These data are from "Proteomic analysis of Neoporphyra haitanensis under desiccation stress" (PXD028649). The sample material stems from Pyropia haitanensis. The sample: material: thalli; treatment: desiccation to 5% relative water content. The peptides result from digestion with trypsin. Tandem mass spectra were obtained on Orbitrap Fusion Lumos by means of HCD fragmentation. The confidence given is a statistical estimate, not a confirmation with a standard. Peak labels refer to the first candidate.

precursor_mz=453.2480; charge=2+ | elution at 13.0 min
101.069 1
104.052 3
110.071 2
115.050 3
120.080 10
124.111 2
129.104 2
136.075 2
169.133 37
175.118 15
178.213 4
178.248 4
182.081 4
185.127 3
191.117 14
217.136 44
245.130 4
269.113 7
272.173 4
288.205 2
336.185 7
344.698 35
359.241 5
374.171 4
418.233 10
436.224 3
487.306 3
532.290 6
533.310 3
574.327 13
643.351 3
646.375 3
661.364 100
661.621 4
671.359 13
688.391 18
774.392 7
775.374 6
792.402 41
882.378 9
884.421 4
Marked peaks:
* 175.118 = y1 +R
* 288.205 = y2 +L
* 359.241 = y3 +A
* 487.306 = y4 +Q
* 574.327 = y5 +S
* 661.364 = y6 +S
* 792.402 = y7 +M
* 245.130 = b2 +IM
* 643.351 = y6-18
* 774.392 = y7-18
* 775.374 = y7-17
* 217.136 = a2
* 185.127 = internal AL
* 101.069 = Imm-Q
* 104.052 = Imm-M
Possible peptides:
1) IMSSQALR (secure, 99%)
Modified residues: none; Elemental formula: C37H68N12O12S; Precursor error: +1.6 ppm; Share of listed intensity explained: 54%; Neutral mass: 904.481 Da; Order taken from the database: none